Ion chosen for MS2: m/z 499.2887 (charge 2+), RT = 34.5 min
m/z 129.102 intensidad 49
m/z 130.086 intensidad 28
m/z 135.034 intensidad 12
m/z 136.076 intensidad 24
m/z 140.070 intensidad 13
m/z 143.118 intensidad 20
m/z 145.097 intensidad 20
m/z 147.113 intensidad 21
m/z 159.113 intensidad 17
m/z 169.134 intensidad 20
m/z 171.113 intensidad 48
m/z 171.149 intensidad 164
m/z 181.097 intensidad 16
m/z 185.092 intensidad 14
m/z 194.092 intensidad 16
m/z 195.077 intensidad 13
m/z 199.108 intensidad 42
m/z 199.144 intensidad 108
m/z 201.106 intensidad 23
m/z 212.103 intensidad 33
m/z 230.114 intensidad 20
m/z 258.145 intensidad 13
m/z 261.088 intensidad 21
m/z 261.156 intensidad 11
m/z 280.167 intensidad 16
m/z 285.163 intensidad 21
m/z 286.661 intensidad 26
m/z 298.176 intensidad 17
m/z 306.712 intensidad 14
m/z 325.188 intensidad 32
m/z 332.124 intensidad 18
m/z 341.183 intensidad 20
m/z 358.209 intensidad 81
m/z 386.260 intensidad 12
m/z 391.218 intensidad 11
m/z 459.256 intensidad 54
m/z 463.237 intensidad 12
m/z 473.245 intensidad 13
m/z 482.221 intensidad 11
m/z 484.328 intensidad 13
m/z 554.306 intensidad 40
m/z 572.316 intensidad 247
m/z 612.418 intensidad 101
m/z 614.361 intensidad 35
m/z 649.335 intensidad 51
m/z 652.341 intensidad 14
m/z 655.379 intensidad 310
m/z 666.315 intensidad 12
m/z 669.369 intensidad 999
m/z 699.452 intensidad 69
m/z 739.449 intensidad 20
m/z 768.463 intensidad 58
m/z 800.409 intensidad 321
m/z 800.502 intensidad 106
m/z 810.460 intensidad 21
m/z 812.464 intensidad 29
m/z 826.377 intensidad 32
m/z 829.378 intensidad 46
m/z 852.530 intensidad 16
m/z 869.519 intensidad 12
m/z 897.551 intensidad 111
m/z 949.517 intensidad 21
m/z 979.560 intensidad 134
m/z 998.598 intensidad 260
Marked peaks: 147.11 [y1] | 261.16 [y2] | 358.21 [y3] | 459.26 [y4] | 655.38 [y6] | 768.46 [y7] | 869.52 [y8] | 230.11 [b2] | 129.10 [y1-H2O] | 130.09 [y1-NH3] | 341.18 [y3-NH3] | 212.10 [b2-H2O] | 325.19 [b3-H2O]
Top hit: QTLPVTPNK
Certainty: firm
Modifications: none
Precursor mass error: +2.5 ppm
Intensity explained: 17%
Backbone bonds with an ion: 7 of 8
Protein: Polypeptide N-acetylgalactosaminyltransferase 5 (GALNT5, Q7Z7M9)
Protein's organism: Homo sapiens
Precursor neutral mass: 996.563 Da
Residues the ladder does not order: P4-V5

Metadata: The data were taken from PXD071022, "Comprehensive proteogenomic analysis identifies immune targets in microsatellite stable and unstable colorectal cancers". Sample source (organism): Homo sapiens. The sample: material: primary tumor tissue (colon); clinical group: colorectal adenocarcinoma; extract: HLA class I peptides (W6/32 immunoprecipitation). The peptides were not produced by a protease digestion step. These spectra were measured on Orbitrap Ascend.